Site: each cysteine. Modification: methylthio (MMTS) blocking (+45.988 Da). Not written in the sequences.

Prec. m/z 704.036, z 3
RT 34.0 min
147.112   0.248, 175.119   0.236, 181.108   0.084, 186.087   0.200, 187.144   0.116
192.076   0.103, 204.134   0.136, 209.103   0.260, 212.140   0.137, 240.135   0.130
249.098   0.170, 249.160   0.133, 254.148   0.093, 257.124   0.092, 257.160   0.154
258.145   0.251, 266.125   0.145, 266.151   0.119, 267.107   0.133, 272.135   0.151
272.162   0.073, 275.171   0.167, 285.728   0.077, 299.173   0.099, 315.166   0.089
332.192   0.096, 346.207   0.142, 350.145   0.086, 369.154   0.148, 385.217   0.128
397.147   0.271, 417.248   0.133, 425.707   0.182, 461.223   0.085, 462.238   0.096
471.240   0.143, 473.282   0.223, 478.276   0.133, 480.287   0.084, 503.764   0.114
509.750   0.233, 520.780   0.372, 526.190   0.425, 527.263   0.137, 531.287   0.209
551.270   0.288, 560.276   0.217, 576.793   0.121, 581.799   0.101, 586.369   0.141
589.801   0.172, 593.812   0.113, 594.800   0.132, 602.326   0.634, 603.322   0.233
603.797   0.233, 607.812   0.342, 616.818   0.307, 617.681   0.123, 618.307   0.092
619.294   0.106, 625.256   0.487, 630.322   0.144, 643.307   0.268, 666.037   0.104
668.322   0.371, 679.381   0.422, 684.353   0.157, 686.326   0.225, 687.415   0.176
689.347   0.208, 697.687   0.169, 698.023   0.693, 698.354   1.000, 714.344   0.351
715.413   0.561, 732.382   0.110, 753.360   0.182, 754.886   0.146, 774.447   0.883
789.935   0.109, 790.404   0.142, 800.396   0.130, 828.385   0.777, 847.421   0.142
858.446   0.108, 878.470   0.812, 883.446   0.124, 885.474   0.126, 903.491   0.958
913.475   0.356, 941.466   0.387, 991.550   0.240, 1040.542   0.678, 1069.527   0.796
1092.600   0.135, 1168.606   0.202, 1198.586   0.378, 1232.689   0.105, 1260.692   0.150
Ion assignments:
b13^2	698.354
y8	878.470
precursor-H2O^3	698.023
y6	602.326
y7	715.413
b6	625.256
b5	526.190
y13^2	679.381
b12-H2O^2	607.812
b12^2	616.818
b11-H2O^2	551.270
b4	397.147
y2-NH3	258.145
y1	147.112
y9	991.550
b10^2	509.750
b11^2	560.276
y5	531.287
b13-H2O^2	689.347
b8^2	425.707
b7	753.360
y2	275.171
y2-H2O	257.160
y12	1260.692
a4	369.154
b14^2	754.886
y3	346.207
b16^2	847.421
b15^2	790.404
y10	1092.600
y4	417.248
y5^2	266.151
int. LAN	299.173
int. ANA	257.124
Match: DGSHEVKPPATLYLANAAQK
Conf.: 99%
Modified residues: none; Calculated monoisotopic mass: 2109.0855 Da; Backbone bonds with an ion: 15 of 19; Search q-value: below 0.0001; Observed mass: 2109.086 Da

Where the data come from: The origin of the sample is Diaphorina citri. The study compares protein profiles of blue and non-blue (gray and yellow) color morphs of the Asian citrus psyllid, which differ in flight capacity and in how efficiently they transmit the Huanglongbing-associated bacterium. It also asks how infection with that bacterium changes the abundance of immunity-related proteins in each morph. Whole psyllids cryoground, TCA/acetone precipitation, urea/TEAB resuspension, DTT reduction, MMTS alkylation, trypsin digestion, MCX SPE cleanup; LC-MS/MS on a Q Exactive. Digested with trypsin. The instrument used was Q Exactive.